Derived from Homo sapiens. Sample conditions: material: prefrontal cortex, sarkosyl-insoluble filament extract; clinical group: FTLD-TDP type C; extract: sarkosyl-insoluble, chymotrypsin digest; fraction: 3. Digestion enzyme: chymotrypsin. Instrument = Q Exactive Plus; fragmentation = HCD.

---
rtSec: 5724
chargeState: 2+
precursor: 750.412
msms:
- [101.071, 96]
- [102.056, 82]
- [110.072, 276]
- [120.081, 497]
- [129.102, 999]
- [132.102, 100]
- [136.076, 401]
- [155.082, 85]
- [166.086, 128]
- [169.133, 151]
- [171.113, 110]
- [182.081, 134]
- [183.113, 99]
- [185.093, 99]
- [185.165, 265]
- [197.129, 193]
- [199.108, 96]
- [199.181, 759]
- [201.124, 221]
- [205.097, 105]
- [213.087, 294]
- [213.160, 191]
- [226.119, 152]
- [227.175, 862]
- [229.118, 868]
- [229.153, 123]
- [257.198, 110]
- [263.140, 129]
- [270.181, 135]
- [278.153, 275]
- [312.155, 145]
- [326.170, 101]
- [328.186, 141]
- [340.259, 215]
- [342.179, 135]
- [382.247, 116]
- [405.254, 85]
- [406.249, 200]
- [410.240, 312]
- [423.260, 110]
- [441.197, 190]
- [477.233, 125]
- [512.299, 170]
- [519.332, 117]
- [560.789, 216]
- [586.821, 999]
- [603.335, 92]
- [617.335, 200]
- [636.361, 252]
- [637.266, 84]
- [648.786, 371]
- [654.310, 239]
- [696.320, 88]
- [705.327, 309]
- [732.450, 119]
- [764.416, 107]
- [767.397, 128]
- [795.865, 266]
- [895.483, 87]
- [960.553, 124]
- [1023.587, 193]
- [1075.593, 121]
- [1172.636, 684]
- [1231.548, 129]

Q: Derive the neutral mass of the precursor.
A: M = (m/z − 1.00728) × 2 = 1498.809 Da.

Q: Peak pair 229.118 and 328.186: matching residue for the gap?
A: The spacing of 99.068 matches valine (V), whose residue mass is 99.068.

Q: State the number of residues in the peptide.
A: It has 13 residues.

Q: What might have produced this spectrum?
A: LDVPDLDNVIKKM (confident)

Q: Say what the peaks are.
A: {"201.124": "a2", "229.118": "b2", "278.153": "y2", "312.155": "int(DVP)", "326.170": "int(PDL)", "328.186": "b3", "406.249": "y3", "441.197": "int(PDLD)", "519.332": "y4", "586.821": "y10^2", "636.361": "y11^2", "654.310": "int(PDLDNV)", "732.450": "y6", "960.553": "y8", "1172.636": "y10"}

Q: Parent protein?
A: Very-long-chain 3-oxoacyl-CoA reductase (HSD17B12, Q53GQ0), residues 145 to 157.